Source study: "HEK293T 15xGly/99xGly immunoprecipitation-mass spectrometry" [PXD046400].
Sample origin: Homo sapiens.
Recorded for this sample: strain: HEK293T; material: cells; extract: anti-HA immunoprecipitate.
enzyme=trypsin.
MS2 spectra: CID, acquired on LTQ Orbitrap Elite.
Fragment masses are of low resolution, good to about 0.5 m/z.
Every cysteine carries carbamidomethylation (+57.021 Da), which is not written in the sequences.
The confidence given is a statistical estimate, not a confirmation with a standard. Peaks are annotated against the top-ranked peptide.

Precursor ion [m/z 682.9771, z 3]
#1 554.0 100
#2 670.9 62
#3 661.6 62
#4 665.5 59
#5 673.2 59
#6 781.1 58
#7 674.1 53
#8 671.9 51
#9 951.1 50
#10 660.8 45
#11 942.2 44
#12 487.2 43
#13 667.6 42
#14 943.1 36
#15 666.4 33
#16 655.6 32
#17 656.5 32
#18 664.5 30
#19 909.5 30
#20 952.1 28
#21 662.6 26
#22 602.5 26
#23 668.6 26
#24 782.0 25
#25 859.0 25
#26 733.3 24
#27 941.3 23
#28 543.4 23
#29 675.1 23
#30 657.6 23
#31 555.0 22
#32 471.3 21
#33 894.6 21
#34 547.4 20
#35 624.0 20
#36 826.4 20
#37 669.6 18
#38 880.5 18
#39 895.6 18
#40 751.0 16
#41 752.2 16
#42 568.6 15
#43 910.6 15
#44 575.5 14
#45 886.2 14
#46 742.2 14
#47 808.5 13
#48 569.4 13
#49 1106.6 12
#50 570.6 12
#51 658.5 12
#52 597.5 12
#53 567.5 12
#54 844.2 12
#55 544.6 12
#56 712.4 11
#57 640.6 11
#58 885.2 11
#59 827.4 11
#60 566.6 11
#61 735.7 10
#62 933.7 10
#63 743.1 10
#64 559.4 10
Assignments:
mz,ion
547.4,y5
733.3,y6 +W
880.5,y7 +M[Oxidation]
1106.6,y9 +PE
554.0,y9 2+
781.1,y14 2+
909.5,y16 2+ +TR
487.2,b4
712.4,b7 +PGA
826.4,b8 +N
941.3,b9 +S[Formyl]
471.3,b9 2+
751.0,b13 2+
894.6,b16 2+ +SEA
951.1,b17 2+ +I
859.0,b15 2+ or y15 2+
827.4,b8 M+1
Ranking:
- DNTRPGANS[Formyl]PEM[Oxidation]WSEAIK | 0.85
Modified residues: formylation on S9 and oxidation on M12 | Molecular formula: C85H131N25O32S | Calculated mass: 2045.9113 Da | Matched intensity: 30% | Bonds covered: 10 of 17 | Neutral mass: 2045.909 Da | Residues whose order the peaks leave open: D1-N2, T3-R4, P5-A7, P10-E11, S14-A16